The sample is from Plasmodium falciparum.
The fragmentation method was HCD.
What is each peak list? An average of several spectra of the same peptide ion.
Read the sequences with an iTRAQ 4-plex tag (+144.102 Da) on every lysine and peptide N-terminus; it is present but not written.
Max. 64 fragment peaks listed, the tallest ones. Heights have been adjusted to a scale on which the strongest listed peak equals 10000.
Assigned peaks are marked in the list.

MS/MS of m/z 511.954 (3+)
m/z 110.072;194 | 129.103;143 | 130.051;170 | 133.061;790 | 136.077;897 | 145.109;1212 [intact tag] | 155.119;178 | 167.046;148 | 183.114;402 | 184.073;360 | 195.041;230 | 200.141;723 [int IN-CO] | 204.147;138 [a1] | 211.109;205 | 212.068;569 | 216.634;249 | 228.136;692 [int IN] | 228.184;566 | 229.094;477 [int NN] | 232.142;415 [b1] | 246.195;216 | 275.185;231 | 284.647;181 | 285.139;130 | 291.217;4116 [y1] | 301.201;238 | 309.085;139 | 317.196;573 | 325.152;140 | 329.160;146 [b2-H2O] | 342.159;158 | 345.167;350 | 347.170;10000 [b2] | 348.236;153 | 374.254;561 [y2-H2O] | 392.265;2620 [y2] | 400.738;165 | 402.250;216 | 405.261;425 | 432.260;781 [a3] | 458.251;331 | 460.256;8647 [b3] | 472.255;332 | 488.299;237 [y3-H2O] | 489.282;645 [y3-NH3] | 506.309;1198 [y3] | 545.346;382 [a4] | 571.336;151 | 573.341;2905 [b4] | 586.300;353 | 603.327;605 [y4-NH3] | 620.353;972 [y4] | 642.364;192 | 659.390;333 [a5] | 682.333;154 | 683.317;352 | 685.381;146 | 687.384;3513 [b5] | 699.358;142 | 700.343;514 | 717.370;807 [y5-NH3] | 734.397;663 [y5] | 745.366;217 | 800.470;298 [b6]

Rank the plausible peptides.
SDIININNNTK (near certain)